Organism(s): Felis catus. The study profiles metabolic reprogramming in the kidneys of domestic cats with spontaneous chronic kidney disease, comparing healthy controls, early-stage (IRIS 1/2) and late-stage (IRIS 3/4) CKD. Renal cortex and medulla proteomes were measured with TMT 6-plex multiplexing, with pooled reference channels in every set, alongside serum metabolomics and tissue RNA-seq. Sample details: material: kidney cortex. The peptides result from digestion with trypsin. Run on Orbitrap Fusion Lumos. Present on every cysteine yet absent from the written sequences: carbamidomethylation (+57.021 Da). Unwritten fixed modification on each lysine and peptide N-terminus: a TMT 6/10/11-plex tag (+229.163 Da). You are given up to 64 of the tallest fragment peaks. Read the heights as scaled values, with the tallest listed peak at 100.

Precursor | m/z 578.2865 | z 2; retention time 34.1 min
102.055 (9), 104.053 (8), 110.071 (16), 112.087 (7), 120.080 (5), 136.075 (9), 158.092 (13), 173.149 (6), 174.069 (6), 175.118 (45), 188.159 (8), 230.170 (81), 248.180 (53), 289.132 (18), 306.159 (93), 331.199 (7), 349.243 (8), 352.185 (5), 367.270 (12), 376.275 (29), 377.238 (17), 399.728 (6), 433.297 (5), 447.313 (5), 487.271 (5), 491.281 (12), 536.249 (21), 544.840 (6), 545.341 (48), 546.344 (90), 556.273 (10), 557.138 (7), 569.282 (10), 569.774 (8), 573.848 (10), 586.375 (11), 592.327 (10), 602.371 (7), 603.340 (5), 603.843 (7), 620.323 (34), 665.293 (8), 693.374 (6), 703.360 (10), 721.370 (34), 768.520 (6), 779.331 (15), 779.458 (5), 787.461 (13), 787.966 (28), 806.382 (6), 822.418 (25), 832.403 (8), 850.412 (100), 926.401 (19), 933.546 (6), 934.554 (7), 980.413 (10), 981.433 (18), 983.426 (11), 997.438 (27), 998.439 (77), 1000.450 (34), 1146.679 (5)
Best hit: FNETEMR [firm]
Mods: only the fixed ones | Elemental formula: C46[13C]4H79N12[15N]O16S | Calculated monoisotopic mass: 1154.5593 Da | Explained intensity: 48% | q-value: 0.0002 | Stretches of unproven order: none
Interpreted peaks:
imm. E: 102.055
imm. M: 104.053
imm. R-NH3: 112.087
imm. F: 120.080
y1-NH3: 158.092
y1: 175.118
whole tag: 230.170
y2-NH3: 289.132
y2: 306.159
a1: 349.243
b1: 377.238
b2: 491.281
y4: 536.249
precursor-H2O(2+): 569.282
precursor-NH3(2+): 569.774
a3: 592.327
b3: 620.323
y5: 665.293
a4: 693.374
b4-H2O: 703.360
b4: 721.370
y6: 779.331
a5: 822.418
b5-H2O: 832.403
b5: 850.412